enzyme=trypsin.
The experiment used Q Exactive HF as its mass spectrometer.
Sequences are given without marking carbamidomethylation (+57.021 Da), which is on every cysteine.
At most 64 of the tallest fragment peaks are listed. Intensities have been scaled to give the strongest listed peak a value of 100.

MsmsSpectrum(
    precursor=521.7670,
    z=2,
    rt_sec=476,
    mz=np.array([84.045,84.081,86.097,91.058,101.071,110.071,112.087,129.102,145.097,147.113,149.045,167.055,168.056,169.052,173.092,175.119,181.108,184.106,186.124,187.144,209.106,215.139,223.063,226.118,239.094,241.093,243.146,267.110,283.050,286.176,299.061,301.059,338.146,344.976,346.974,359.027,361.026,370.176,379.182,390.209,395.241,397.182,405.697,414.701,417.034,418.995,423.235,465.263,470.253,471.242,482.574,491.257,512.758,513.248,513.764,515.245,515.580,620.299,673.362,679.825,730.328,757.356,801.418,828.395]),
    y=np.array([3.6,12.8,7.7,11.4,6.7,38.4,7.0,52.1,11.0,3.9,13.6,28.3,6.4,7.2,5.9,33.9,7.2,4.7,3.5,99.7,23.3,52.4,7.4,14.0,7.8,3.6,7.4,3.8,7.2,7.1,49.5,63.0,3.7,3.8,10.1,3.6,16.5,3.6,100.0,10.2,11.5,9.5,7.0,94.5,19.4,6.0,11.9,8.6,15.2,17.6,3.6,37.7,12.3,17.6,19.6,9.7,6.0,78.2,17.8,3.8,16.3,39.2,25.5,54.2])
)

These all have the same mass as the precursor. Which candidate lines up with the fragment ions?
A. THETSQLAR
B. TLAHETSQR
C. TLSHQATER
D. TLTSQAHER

Choose B, TLAHETSQR. Matches (b and y ions) = 2 for A, 12 for B, 5 for C and 5 for D.

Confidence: almost certain, 99%
Ions assigned: 175.119: y1, 390.209: y3, 491.257: y4, 620.299: y5, 757.356: y6, 379.182: y6²⁺, 828.395: y7, 414.701: y7²⁺, 471.242: y8²⁺, 215.139: b2, 286.176: b3, 423.235: b4, 370.176: y6-H2O²⁺, 405.697: y7-H2O²⁺, 187.144: a2, 395.241: a4, 512.758: precursor-H2O²⁺, 513.248: precursor-NH3²⁺, 267.110: internal HE, 338.146: internal AHE, 84.045: imm(E-H2O), 86.097: imm(L/I), 101.071: imm(Q), 110.071: imm(H), 112.087: imm(R-NH3)